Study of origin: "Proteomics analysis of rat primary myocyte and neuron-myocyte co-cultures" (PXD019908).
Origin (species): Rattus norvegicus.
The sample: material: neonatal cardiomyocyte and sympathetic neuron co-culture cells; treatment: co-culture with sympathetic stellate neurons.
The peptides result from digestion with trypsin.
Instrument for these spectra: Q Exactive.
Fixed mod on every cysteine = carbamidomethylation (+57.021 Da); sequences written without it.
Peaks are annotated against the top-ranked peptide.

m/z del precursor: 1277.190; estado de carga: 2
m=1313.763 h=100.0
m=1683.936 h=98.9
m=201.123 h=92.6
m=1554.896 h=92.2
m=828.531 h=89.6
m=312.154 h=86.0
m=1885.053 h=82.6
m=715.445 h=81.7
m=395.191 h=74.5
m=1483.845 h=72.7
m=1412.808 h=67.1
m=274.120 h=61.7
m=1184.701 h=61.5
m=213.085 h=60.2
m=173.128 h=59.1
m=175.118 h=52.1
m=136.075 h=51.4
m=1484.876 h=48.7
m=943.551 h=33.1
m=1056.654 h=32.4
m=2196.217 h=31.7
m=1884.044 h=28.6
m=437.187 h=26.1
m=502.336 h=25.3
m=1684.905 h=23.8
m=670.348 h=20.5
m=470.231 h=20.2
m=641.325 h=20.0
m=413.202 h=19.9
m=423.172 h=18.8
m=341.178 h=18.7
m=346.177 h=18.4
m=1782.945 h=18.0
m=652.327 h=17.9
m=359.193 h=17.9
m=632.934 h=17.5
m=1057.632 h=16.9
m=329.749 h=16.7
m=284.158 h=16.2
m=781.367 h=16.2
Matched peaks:
ion	m/z
y1 +R	175.118
y4 +TLL	502.336
y7 +GGV	715.445
y8 +I	828.531
y9 +D	943.551
y10 +I	1056.654
y11 +Q	1184.701
y12 +E	1313.763
y13 +V	1412.808
y14 +A	1483.845
y15 +A	1554.896
y16 +E	1683.936
y18 +TV	1884.044
b2 +TV	201.123
b4 +AS	359.193
b7 +PDV	670.348
b4-H2O	341.178
b7-H2O	652.327
a2	173.128
internal PD	213.085
internal PDV	312.154
internal PDVT	413.202
Plausible peptides:
1) TVASPDVTVEAAVEQIDIGGVTLLR (very high, 99%)
Modified residues: none | Formula: C111H189N29O39 | Calculated monoisotopic mass: 2552.3697 Da | Matched intensity: 68% | Backbone bonds with an ion: 15 of 24 | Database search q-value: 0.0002 | Taxon: Rattus norvegicus | Measured neutral mass: 2552.365 Da | Order not fixed by the main ion series: T1-V2, A3-S4, P5-V7, T8-V9, G19-V21, T22-L24